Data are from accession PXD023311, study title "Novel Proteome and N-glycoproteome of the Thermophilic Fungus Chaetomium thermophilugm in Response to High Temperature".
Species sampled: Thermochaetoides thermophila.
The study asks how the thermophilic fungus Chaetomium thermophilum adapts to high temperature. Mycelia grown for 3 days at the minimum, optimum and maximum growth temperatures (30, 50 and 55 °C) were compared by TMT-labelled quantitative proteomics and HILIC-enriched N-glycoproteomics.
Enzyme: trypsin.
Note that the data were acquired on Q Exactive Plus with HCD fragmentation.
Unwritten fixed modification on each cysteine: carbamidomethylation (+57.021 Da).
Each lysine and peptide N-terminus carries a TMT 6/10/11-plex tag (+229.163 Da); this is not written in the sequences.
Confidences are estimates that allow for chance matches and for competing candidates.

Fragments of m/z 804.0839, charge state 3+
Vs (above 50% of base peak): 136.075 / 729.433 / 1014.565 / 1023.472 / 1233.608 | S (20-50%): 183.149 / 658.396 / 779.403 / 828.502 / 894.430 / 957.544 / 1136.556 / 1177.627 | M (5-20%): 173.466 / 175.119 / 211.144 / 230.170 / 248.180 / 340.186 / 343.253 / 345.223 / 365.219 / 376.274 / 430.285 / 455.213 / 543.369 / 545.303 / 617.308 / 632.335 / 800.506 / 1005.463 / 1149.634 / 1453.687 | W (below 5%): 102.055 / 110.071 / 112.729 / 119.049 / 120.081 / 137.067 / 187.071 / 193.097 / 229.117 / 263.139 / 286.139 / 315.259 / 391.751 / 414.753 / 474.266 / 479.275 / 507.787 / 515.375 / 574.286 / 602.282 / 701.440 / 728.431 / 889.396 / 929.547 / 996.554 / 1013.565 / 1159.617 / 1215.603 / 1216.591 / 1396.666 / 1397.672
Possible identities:
- LSIN(deam)AVEGYPLEDFSAEAVR (confidence 99%)
Chemical formula: C105[13C]4H169N24[15N]O36; Cleavages seen: 18 of 19; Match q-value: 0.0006; Source protein: ATP synthase subunit delta, mitochondrial (CTHT_0024170, G0S5B0); Protein positions: 109-128; Protein's organism: Chaetomium thermophilum; Observed mass: 2409.230 Da; Residues whose order the peaks leave open: A18-V19
Fragment assignments: Imm-E (102.055), Imm-F (120.081), Imm-Y (136.075), y(1) (175.119), internal PL-CO (183.149), internal N(deam)A (187.071), internal PL (211.144), internal IN(deam) (229.117), intact tag (230.170), internal N(deam)AV (286.139), a(1) (315.259), internal PLE (340.186), b(1) (343.253), y(3) (345.223), b(2) (430.285), internal PLED (455.213), y(4) (474.266), a(3) (515.375), b(3) (543.369), y(5) (545.303), internal PLEDF (602.282), y(11)^2 (617.308), y(6) (632.335), b(4) (658.396), a(5) (701.440), b(5) (729.433), y(7) (779.403), a(6) (800.506), b(6) (828.502), y(8) (894.430), a(7) (929.547), b(7) (957.544), b(8)-H2O (996.554), y(9)-H2O (1005.463), b(8) (1014.565), y(9) (1023.472), y(10) (1136.556), a(9) (1149.634), b(9)-H2O (1159.617), b(9) (1177.627), y(11)-H2O (1215.603), y(11)-NH3 (1216.591), y(11) (1233.608), y(12) (1396.666), y(12)+i (1397.672), y(13) (1453.687)